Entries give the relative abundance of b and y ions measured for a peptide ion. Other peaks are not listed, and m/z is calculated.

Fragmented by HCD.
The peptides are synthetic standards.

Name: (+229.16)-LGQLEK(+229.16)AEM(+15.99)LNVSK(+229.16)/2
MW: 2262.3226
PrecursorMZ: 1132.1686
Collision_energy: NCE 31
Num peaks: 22
343.254 39 b_1
376.276 92 y_1
400.276 19 b_2
463.308 100 y_2
528.334 43 b_3
562.376 35 y_3
641.418 21 b_4
676.419 31 y_4
747.442 32 y_9++
770.461 60 b_5
789.503 21 y_5
851.484 25 b_11++
868.505 16 y_11++
901.018 36 b_12++
936.539 27 y_6
944.534 21 b_13++
961.045 30 y_13++
1127.719 42 b_6
1136.618 17 y_8
1198.756 44 b_7
1327.799 37 b_8
1801.029 19 b_12

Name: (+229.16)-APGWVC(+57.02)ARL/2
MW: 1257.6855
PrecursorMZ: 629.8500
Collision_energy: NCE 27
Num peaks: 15
288.203 1 y_2
301.207 100 b_1
359.240 2 y_3
398.260 1 b_2
455.282 2 b_3
479.750 8 y_8++
519.271 2 y_4
564.303 21 b_8++
618.339 3 y_5
641.361 7 b_4
740.429 10 b_5
861.440 2 y_7
900.460 3 b_6
958.493 39 y_8
971.497 2 b_7

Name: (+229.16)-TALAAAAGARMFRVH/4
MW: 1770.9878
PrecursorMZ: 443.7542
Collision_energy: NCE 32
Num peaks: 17
156.077 30 y_1
255.145 2 y_2
331.218 10 b_1
348.855 3 y_9+++
372.535 2 y_10+++
402.255 84 b_2
458.750 2 y_7++
487.261 37 y_8++
515.339 93 b_3
522.780 80 y_9++
558.298 100 y_10++
586.376 64 b_4
593.817 84 y_11++
629.335 42 y_12++
657.413 21 b_5
689.355 2 y_5
728.450 3 b_6

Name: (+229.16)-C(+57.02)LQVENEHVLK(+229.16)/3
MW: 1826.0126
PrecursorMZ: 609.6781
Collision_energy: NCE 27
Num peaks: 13
363.247 31 y_4++
376.276 25 y_1
484.790 12 y_6++
489.360 94 y_2
588.428 50 y_3
620.303 100 b_8++
631.344 12 b_3
669.837 56 b_9++
725.487 12 y_4
726.379 6 b_10++
730.412 6 b_4
859.455 12 b_5
1102.540 19 b_7

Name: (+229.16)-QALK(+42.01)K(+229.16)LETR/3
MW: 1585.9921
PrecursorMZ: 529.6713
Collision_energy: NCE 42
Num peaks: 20
175.119 61 y_1
276.167 100 y_2
358.229 39 b_1
405.209 3 y_3
429.266 30 b_2
438.279 3 y_5++
518.293 8 y_4
523.332 6 y_6++
535.360 54 b_5++
542.350 20 b_3
579.874 9 y_7++
591.902 26 b_6++
615.393 16 y_8++
656.424 39 b_7++
706.948 15 b_8++
712.456 17 b_4
875.551 3 y_5
1045.657 4 y_6
1158.741 3 y_7
1229.778 4 y_8

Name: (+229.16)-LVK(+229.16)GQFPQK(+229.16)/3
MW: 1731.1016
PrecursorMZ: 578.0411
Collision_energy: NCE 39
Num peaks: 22
301.197 17 y_3++
343.254 32 b_1
374.731 1 y_4++
376.276 50 y_1
400.294 14 b_3++
428.805 12 b_4++
442.323 21 b_2
492.834 71 b_5++
504.334 20 y_2
566.368 45 b_6++
601.387 100 y_3
614.895 2 b_7++
645.900 16 y_7++
678.924 10 b_8++
695.435 18 y_8++
748.456 19 y_4
799.581 4 b_3
856.602 2 b_4
876.514 3 y_5
933.536 12 y_6
984.661 11 b_5
1131.729 5 b_6

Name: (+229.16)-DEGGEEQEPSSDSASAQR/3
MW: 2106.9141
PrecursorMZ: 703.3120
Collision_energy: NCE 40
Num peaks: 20
175.119 24 y_1
303.178 4 y_2
345.197 21 b_1
374.215 6 y_3
461.247 15 y_4
474.240 18 b_2
503.233 11 y_10++
531.261 25 b_3
532.284 16 y_5
588.283 45 b_4
619.316 52 y_6
717.325 100 b_5
734.343 15 y_7
821.375 29 y_8
846.368 51 b_6
908.407 43 y_9
974.426 30 b_7
1005.460 90 y_10
1103.469 21 b_8
1134.502 6 y_11

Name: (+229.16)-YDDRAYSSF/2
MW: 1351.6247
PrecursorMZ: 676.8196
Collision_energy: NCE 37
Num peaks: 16
166.086 48 y_1
253.118 42 y_2
340.150 5 y_3
390.198 49 b_4++
393.234 23 b_1
425.716 11 b_5++
503.214 2 y_4
507.248 13 b_6++
508.260 100 b_2
550.764 14 b_7++
594.280 23 b_8++
623.287 77 b_3
730.352 60 y_6
779.389 1 b_4
845.379 85 y_7
960.406 14 y_8

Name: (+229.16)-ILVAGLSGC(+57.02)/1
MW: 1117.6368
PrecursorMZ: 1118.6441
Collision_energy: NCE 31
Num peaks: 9
236.070 4 y_2
343.254 40 b_1
456.338 87 b_2
555.407 100 b_3
626.444 65 b_4
683.465 71 b_5
796.549 49 b_6
883.581 32 b_7
940.603 7 b_8

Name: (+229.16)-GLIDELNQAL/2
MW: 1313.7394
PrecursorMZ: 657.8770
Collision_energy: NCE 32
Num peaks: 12
132.102 10 y_1
203.139 10 y_2
287.192 1 b_1
331.198 3 y_3
400.276 12 b_2
445.241 1 y_4
513.360 31 b_3
628.387 38 b_4
757.429 100 b_5
870.513 46 b_6
984.556 22 b_7
1112.615 4 b_8

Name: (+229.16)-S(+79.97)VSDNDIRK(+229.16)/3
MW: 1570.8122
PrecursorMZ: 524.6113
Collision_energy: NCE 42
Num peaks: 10
266.692 3 y_2++
323.234 100 y_3++
376.276 27 y_1
397.169 3 b_1
437.769 18 y_5++
538.799 3 y_7++
588.333 2 y_8++
645.461 1 y_3
698.296 1 b_4
927.366 2 b_6